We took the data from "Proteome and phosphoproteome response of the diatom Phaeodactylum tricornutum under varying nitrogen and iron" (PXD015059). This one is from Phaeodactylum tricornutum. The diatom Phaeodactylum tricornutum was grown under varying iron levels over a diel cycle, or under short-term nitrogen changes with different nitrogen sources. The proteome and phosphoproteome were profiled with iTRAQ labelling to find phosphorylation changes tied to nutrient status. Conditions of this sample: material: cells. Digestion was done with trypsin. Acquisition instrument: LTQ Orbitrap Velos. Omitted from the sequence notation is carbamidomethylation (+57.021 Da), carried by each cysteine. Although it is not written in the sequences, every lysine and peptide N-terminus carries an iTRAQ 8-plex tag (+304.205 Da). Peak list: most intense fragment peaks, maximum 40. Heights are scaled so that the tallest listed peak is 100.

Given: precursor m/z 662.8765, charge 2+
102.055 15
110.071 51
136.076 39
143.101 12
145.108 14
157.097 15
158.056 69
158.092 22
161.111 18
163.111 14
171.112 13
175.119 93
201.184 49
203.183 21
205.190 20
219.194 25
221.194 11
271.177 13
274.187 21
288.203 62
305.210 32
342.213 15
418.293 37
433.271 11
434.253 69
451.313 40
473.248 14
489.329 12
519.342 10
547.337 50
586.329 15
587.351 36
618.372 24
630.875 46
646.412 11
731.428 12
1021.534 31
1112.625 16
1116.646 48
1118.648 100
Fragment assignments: 102.055: imm(E), 158.092: y1-17, 175.119: y1, 271.177: y2-17, 288.203: y2, 305.210: whole tag, 418.293: b1, 519.342: a2, 547.337: b2, 630.875: parent-64^2, 731.428: b4-64
Top candidate: LETM(+15.99)IEIR [98%]
Cleavages seen: 4 of 7 | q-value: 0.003 | Source protein: GLNA, glutamine synthase (GLNA, B7G6Q6) | Position in protein: 664-671 | Species: Phaeodactylum tricornutum | Precursor neutral mass: 1323.738 Da | Order not fixed by the main ion series: T3-E6